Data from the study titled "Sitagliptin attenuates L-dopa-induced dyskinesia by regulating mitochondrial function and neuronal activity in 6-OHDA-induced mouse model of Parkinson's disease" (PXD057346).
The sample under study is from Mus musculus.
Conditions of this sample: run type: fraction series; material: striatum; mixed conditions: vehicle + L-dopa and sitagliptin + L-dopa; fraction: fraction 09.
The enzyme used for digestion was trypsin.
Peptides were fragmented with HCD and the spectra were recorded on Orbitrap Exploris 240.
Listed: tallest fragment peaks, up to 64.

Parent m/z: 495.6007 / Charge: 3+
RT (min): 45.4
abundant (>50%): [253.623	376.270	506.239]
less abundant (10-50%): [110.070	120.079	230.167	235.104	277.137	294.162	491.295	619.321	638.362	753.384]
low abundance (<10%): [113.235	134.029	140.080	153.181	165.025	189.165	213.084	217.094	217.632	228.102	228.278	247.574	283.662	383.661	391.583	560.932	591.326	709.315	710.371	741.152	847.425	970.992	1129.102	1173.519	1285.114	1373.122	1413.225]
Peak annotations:
110.070 → imm(H)
120.079 → imm(F)
213.084 → int(PD)
230.167 → tag ion
253.623 → b4++
277.137 → b2-NH3
294.162 → b2
376.270 → y1
491.295 → y2
506.239 → b4
591.326 → a5
619.321 → b5
638.362 → y3
753.384 → y4
847.425 → b7
Match: HRPDLIDFDK[TMT6plex] (99%)
Precursor mass error: -12.3 ppm
Intensity explained: 79%
Cleavages seen: 7 of 9
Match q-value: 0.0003